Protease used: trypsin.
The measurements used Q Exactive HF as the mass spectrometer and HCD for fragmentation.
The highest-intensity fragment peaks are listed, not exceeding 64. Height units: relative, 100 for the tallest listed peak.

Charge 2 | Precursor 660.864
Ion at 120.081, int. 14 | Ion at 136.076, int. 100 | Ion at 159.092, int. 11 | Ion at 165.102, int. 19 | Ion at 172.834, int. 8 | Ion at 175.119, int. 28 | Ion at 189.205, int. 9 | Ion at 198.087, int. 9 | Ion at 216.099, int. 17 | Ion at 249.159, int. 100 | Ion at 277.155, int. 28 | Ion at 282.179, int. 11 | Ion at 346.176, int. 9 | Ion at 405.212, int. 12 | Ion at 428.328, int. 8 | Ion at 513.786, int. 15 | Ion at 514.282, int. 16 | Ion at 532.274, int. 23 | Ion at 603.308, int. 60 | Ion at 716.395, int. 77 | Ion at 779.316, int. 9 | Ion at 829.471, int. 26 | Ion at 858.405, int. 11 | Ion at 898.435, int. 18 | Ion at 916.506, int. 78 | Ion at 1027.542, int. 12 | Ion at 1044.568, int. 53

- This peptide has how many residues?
  Residues: 11.

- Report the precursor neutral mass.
  M = (m/z − 1.00728) × 2 = 1319.713 Da.

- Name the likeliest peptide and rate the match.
  YLQSLLAEVER
Reliability: 99%
Next best: none found

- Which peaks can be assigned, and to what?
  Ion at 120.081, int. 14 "unassigned" | Ion at 136.076, int. 100 "imm. Y" | Ion at 159.092, int. 11 "unassigned" | Ion at 165.102, int. 19 "unassigned" | Ion at 172.834, int. 8 "unassigned" | Ion at 175.119, int. 28 "y1+" | Ion at 189.205, int. 9 "unassigned" | Ion at 198.087, int. 9 "internal QS-H2O" | Ion at 216.099, int. 17 "internal QS" | Ion at 249.159, int. 100 "a2+" | Ion at 277.155, int. 28 "b2+" | Ion at 282.179, int. 11 "unassigned" | Ion at 346.176, int. 9 "unassigned" | Ion at 405.212, int. 12 "b3+" | Ion at 428.328, int. 8 "unassigned" | Ion at 513.786, int. 15 "y9-H2O++" | Ion at 514.282, int. 16 "y9-NH3++" | Ion at 532.274, int. 23 "y4+" | Ion at 603.308, int. 60 "y5+" | Ion at 716.395, int. 77 "y6+" | Ion at 779.316, int. 9 "unassigned" | Ion at 829.471, int. 26 "y7+" | Ion at 858.405, int. 11 "unassigned" | Ion at 898.435, int. 18 "unassigned" | Ion at 916.506, int. 78 "y8+" | Ion at 1027.542, int. 12 "y9-NH3+" | Ion at 1044.568, int. 53 "y9+"